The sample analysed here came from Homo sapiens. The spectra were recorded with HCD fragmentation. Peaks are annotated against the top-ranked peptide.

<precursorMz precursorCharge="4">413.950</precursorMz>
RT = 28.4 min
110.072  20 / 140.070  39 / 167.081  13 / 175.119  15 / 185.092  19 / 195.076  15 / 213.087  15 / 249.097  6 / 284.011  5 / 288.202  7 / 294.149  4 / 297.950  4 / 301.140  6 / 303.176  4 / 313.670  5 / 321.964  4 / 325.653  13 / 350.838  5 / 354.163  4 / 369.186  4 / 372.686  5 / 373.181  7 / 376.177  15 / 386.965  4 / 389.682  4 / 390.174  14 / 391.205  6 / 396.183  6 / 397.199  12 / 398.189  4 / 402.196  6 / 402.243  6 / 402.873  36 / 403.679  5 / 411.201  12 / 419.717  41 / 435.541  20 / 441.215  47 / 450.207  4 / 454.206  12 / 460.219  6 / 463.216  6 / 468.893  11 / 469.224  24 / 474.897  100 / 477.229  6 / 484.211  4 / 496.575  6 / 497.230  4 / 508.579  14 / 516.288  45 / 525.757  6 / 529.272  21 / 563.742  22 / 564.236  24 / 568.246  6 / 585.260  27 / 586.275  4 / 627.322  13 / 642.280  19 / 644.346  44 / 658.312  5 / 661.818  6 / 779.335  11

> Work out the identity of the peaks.
y1 +R 175.119
y2 +L 288.202
y3 +N 402.243
y4 +N 516.288
y5 +Q 644.346
y6(2+) +H 391.205
y7(2+) +G 419.717
y8(2+) +D 477.229
y9(2+) +P 525.757
y9(3+) 350.838
y10(3+) +R 402.873
y11(3+) +D 441.215
y12(3+) +T 474.897
y13(3+) +T 508.579
y5-17 627.322
y7-17(2+) 411.201
b2-18 213.087
b5-18 585.260
int DRP 369.186
int TDR 373.181
int DRPD 484.211
imm. H 110.072

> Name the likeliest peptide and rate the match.
ETTDRPDGHQNNLR (confidence 90%)

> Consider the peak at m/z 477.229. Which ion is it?
m/z 477.229: y8(2+), the last 8 residues (DGHQNNLR), charge 2+.

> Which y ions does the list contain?
y1, y2, y3, y4, y5, y6, y7, y8, y9, y10, y11, y12 and y13.

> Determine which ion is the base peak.
m/z 474.897 is y12(3+): the last 12 residues (TDRPDGHQNNLR), charge 3+.